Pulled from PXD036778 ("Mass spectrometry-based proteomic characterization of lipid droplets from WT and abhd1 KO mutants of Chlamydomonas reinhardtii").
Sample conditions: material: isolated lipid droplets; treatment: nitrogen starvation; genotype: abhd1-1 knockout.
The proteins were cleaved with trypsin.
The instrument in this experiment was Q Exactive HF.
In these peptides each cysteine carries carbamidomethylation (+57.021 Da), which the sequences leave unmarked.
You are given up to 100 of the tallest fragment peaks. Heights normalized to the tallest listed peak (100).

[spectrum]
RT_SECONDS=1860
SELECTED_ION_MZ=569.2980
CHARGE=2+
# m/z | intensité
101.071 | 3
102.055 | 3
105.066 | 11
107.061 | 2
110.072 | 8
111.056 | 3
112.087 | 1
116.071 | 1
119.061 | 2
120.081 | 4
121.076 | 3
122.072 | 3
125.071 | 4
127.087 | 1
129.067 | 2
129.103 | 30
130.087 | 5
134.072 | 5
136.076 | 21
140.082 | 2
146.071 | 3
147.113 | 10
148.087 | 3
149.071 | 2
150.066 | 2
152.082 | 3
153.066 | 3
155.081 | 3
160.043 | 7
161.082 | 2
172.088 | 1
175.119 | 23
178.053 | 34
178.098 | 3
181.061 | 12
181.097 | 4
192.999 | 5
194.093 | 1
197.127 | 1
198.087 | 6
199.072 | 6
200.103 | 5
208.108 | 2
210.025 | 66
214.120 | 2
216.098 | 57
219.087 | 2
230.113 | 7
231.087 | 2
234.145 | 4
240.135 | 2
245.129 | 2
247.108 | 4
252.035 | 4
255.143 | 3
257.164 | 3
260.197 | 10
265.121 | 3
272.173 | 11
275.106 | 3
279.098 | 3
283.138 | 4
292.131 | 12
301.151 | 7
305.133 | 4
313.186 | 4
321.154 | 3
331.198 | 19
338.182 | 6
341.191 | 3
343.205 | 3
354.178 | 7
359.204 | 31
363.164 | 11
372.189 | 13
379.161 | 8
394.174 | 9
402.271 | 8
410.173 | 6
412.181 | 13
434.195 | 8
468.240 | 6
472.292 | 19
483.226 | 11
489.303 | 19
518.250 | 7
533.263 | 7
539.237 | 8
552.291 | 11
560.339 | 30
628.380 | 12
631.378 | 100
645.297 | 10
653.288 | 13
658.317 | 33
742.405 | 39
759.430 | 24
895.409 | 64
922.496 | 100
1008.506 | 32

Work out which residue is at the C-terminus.
It is lysine (K).

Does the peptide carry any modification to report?
No, there is none to report.

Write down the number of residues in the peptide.
11 residues.

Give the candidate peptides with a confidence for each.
{"SQYQAASAAIK": "very strong, 99%"}

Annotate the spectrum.
101.071 = Imm-Q, 129.103 = y1-H2O, 130.087 = y1-NH3, 136.076 = Imm-Y, 147.113 = y1, 198.087 = b2-H2O, 199.072 = b2-NH3, 216.098 = b2, 230.113 = internal AAS, 260.197 = y2, 301.151 = internal AASA, 363.164 = internal YQA, 379.161 = b3, 402.271 = y4, 489.303 = y5, 560.339 = y6, 631.378 = y7, 742.405 = y8-NH3, 759.430 = y8, 922.496 = y9